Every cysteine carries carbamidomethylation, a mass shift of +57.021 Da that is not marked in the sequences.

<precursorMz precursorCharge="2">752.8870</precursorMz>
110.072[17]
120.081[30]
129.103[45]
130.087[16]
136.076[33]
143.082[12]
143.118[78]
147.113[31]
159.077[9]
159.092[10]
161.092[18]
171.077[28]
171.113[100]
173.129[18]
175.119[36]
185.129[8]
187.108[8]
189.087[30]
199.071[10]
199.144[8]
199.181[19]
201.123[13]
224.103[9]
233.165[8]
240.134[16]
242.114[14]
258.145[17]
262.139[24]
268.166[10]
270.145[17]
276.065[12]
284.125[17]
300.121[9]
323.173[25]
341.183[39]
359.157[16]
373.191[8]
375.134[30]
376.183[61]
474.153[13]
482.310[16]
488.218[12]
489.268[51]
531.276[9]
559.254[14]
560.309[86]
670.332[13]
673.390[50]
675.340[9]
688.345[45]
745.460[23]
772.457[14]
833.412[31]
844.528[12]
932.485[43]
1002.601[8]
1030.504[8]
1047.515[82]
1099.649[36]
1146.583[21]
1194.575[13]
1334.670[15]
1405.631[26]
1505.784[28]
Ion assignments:
171.113 b2
560.309 y5
1047.515 y9
143.118 a2
376.183 y3
489.268 y4
673.390 y6
129.103 y1-H2O
932.485 y8
341.183 b4-H2O
147.113 y1
189.087 internal-ST
375.134 internal-VDC
171.077 internal-ST-H2O
262.139 y2
1146.583 y10
161.092 internal-ST-CO
173.129 internal-TV-CO
258.145 b3
130.087 y1-NH3
240.134 b3-H2O
359.157 y3-NH3
1334.670 y12
772.457 y7
201.123 internal-TV
276.065 internal-DC
488.218 internal-DCVL
159.077 internal-AS
185.129 internal-LA
373.191 internal-CVL
ID: VASTVDCVLALNDK
Estimated confidence: 99%
Chemical formula: C63H109N17O23S
Monoisotopic mass: 1503.7603 Da
Share of listed intensity explained: 62%

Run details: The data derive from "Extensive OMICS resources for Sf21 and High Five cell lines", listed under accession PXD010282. Organisms in this study: Spodoptera frugiperda and Trichoplusia ni. Sample conditions: strain: Sf21; material: cells; extract: tryptic peptides, high pH reversed-phase prefractionated; method: MaxQuant Andromeda peak list, HCD FTMS. Peptides were generated by digestion with trypsin. Note that fragments of known charge are reported as if singly charged.